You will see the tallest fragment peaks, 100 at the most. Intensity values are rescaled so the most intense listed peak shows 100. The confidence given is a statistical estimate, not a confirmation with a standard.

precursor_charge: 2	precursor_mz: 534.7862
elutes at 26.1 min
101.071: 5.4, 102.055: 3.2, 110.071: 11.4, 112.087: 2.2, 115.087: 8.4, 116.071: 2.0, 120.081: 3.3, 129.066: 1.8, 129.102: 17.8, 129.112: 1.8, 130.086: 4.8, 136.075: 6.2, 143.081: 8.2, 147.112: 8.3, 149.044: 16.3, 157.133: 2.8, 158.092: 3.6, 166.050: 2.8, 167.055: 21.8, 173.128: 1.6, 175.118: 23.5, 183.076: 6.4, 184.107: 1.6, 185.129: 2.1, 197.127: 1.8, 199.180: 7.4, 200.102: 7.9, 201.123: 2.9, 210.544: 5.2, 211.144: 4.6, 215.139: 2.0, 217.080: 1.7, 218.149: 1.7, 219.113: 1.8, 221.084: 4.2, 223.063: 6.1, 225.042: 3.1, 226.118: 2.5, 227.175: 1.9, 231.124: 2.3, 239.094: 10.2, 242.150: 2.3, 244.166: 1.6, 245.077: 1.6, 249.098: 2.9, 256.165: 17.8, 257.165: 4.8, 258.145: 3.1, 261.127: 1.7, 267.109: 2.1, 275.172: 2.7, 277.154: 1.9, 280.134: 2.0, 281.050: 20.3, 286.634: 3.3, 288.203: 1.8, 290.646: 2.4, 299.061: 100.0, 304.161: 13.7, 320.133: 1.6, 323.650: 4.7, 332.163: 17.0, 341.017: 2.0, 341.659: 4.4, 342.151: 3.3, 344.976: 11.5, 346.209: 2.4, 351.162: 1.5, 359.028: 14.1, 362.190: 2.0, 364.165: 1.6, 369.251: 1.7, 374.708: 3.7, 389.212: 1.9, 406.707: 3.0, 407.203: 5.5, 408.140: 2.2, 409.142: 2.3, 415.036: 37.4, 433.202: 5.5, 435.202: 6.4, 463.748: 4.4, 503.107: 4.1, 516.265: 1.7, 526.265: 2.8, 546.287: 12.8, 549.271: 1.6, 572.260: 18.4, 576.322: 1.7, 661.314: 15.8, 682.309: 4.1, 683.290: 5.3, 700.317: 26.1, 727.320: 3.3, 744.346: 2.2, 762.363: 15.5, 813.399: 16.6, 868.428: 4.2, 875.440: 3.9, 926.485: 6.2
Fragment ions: 175.118 [y(1)], 304.161 [y(2)], 435.202 [y(3)], 572.260 [y(4)], 286.634 [y(4)²⁺], 700.317 [y(5)], 813.399 [y(6)], 407.203 [y(6)²⁺], 926.485 [y(7)], 463.748 [y(7)²⁺], 143.081 [b(2)], 256.165 [b(3)], 369.251 [b(4)], 158.092 [y(1)-NH3], 682.309 [y(5)-H2O], 683.290 [y(5)-NH3], 341.659 [y(5)-H2O²⁺], 342.151 [y(5)-NH3²⁺], 115.087 [a(2)], 526.265 [p-NH3²⁺], 101.071 [Q immonium], 102.055 [E immonium], 110.071 [H immonium], 112.087 [R-NH3 immonium], 129.112 [R immonium]
Ranking: {"AALIQHMER": 0.99}
Elemental formula: C45H77N15O13S
Monoisotopic mass: 1067.5546 Da
Precursor error: +3.0 ppm
Explained intensity: 29%
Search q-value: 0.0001
Protein match: Alanine--glyoxylate aminotransferase 2, mitochondrial (Agxt2, Q3UEG6)
Location: 502-510
Neutral mass: 1067.558 Da
Order not shown by the fragments: none

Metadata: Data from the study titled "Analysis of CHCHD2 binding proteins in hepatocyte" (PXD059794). Source organism: Mus musculus. The sample: material: primary hepatocytes; genotype: overexpression of human CHCHD2 (adenovirus); extract: co-immunoprecipitation eluate. For digestion, trypsin was used. Instrument = Q Exactive HF.